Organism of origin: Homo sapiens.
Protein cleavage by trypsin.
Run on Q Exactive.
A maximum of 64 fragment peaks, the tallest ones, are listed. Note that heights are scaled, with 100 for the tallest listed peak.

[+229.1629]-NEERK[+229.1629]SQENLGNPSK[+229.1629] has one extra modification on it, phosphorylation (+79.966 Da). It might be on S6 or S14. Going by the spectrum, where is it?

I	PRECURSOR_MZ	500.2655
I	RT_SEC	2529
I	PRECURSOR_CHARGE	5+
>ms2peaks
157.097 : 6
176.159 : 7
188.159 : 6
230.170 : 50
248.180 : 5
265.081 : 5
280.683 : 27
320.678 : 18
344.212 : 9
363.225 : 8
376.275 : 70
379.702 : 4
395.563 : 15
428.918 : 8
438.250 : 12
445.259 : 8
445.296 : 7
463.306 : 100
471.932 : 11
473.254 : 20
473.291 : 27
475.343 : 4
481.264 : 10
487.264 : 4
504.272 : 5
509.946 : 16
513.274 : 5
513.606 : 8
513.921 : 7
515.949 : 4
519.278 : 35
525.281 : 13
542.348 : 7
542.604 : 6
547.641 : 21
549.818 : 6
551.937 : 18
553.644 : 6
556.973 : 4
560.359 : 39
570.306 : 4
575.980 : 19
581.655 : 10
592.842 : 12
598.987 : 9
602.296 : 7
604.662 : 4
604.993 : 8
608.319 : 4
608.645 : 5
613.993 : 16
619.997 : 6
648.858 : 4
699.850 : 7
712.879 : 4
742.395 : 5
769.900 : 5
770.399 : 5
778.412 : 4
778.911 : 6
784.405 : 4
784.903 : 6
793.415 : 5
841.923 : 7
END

Assigned site S6: [+229.1629]-NEERK[+229.1629]S[+79.9663]QENLGNPSK[+229.1629]. There is a fit between y3^2 at 280.683, y2 at 463.306 and y3 at 560.359 and S6, and none between y3^2 at 280.683, y2 at 463.306 and y3 at 560.359 and S14.

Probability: 99%
Matched peaks: y1 (376.275) | y2 (463.306) | y3 (560.359) | y3^2 (280.683) | b1 (344.212) | b2 (473.254) | b3 (602.296) | b4^2 (379.702) | b8^3 (513.921) | b9^3 (551.937) | b11^3 (608.645) | y2-H2O (445.296) | y3-H2O (542.348) | b5-NH3^2 (549.818) | b6-H3PO4^2 (592.842) | b9-H3PO4^2 (778.412) | a2 (445.259) | tag ion (230.170) | b9-H3PO4^2 M+1 (778.911)